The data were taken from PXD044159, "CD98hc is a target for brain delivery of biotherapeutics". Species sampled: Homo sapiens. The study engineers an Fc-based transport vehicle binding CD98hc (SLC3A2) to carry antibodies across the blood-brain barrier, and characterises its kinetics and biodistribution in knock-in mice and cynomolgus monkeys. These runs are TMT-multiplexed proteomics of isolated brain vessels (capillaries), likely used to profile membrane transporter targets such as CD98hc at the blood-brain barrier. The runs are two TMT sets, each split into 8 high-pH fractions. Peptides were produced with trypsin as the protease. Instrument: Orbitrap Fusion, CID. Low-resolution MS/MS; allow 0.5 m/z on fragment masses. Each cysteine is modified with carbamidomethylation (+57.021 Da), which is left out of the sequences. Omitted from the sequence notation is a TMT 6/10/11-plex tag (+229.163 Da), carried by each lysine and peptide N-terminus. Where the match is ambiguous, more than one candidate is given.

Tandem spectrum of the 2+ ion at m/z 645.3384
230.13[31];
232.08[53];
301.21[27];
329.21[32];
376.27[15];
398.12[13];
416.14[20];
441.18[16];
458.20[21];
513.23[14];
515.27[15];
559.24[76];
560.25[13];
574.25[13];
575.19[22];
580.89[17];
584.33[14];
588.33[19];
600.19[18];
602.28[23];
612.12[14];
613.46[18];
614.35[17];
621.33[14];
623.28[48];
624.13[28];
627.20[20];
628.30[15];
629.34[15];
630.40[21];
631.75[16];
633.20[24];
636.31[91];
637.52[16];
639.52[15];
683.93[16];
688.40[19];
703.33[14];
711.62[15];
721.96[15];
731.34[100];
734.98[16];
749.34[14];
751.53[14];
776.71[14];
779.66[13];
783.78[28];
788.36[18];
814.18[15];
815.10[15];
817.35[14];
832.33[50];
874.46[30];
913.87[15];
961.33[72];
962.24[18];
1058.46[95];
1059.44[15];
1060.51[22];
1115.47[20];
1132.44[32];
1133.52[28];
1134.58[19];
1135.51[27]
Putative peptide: VSWETPEGR
Confidence: 99%
Calculated mass: 1288.6615 Da
Matched intensity: 52%
Bond coverage: 7 of 8
Peak assignments:
mz,ion
232.08,y2
301.21,a1
329.21,b1
398.12,b2-H2O
416.14,b2
441.18,y4-NH3
458.20,y4
559.24,y5
560.25,y5 iso1
574.25,a3
584.33,b3-H2O
602.28,b3
636.31,p-H2O^2
688.40,y6
703.33,a4
731.34,b4
832.33,b5
874.46,y7
961.33,y8
962.24,y8 iso1
1058.46,b7
1059.44,b7 iso1
1115.47,b8